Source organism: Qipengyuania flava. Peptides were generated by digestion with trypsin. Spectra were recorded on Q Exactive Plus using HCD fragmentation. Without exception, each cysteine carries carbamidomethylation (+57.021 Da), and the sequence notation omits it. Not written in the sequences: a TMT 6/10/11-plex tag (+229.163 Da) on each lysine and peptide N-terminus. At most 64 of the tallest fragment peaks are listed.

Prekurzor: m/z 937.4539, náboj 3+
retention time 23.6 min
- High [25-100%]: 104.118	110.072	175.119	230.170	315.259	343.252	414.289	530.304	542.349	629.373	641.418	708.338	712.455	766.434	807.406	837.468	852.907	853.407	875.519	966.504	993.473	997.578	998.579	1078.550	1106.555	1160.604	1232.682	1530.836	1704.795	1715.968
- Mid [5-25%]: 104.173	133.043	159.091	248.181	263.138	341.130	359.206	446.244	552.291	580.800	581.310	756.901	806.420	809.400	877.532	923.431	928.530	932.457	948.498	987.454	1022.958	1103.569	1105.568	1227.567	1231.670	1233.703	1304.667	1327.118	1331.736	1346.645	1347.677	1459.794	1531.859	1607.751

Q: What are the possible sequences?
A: ESFDVEGLPTCWGHEAHVGNIAR (confident, 99%)

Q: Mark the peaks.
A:
mz,ion
110.072,imm(H)
133.043,imm(C(cam))
159.091,imm(W)
175.119,y1
230.170,cleaved tag
359.206,b1
446.244,b2
530.304,y5
552.291,y10^2
580.800,y11^2
629.373,y6
708.338,b4
766.434,y7
807.406,b5
837.468,y8
852.907,y15^2
853.407,y15^2 M+1
948.498,y9-H2O
966.504,y9
987.454,b15^2
993.473,b7
1022.958,b16^2
1103.569,y10
1106.555,b8
1160.604,y11
1304.667,b10
1607.751,y14
1704.795,y15

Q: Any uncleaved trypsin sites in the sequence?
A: No missed sites.